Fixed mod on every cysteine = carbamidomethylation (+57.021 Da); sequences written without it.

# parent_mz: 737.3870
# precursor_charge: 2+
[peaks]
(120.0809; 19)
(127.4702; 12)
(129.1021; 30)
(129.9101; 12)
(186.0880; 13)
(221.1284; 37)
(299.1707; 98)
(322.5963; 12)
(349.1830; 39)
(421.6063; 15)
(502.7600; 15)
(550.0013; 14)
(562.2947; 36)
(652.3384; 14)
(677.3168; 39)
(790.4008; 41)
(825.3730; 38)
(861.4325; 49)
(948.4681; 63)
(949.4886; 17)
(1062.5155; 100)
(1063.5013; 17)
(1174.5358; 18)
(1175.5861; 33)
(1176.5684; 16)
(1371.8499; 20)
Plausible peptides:
* IGQLNSAIDNVSSR [0.99]
Error: +0.8 ppm | Bond coverage: 9 of 13 | Observed mass: 1472.759 Da | Residues the ladder does not order: I1-G2, N10-V11, S12-R14
Identified fragments: 186.0880 (internal GQ); 299.1707 (b3+); 349.1830 (y3+); 562.2947 (y5+); 652.3384 (y12++); 677.3168 (y6+); 790.4008 (y7+); 861.4325 (y8+); 948.4681 (y9+); 1062.5155 (y10+); 1175.5861 (y11+)

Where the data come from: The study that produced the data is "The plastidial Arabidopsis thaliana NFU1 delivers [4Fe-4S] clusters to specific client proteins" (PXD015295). Biological source: Arabidopsis thaliana. Experimental condition: material: seedlings; time: 14 days; extract: anti-GFP co-immunoprecipitate. Peptides were generated by digestion with trypsin. Data acquired on Q Exactive. Note that fragments of known charge are reported as if singly charged.